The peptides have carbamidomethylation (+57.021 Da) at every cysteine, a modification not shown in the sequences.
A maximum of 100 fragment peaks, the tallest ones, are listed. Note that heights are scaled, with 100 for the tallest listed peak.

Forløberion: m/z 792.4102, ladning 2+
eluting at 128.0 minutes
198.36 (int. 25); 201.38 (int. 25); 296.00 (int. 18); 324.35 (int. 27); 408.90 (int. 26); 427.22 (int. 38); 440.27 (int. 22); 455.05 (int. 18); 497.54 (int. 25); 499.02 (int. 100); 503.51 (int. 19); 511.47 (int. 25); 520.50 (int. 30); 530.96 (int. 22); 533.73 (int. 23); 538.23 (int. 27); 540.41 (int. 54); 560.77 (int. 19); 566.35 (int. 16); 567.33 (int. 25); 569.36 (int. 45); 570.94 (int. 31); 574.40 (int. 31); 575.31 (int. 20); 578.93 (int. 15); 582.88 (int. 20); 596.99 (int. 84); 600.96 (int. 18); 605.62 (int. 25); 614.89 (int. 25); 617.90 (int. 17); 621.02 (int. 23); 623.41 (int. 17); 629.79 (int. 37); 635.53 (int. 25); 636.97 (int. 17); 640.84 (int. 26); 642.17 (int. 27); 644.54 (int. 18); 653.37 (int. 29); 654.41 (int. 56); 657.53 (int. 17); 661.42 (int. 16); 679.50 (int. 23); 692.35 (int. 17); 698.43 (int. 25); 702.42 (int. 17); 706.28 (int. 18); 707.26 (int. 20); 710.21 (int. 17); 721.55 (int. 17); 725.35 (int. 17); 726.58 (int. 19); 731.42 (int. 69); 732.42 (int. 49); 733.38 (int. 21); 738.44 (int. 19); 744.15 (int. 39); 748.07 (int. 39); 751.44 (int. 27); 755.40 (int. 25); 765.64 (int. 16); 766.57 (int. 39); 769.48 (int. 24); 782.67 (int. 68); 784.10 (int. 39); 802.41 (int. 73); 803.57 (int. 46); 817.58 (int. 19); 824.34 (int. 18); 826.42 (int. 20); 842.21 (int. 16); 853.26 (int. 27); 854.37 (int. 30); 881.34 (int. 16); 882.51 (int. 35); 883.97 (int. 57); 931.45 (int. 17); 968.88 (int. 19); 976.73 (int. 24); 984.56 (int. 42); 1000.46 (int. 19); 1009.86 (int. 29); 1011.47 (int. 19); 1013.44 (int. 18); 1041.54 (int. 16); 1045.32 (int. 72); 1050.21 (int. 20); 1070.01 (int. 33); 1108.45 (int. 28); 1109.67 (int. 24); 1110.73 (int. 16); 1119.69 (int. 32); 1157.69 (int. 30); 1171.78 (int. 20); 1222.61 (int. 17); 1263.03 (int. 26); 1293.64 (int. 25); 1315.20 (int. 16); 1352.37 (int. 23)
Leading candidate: DTPILLEAPTGLAEGS
How sure: about even
Identified fragments: 731.42 = y8, 802.41 = y9, 931.45 = y10, 1157.69 = y12, 427.22 = b4, 540.41 = b5, 653.37 = b6, 803.57 = y9 isotope

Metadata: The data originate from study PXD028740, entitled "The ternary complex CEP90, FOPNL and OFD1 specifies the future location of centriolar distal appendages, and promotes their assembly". Material from Homo sapiens was analysed. Experimental condition: strain: HEK293 Flp-In T-REx; material: centrosome-nucleus complexes; extract: streptavidin pull-down (BioID). For digestion, trypsin was used. MS/MS on Orbitrap Fusion, fragmentation by CID. Fragment tolerance: 0.5 m/z.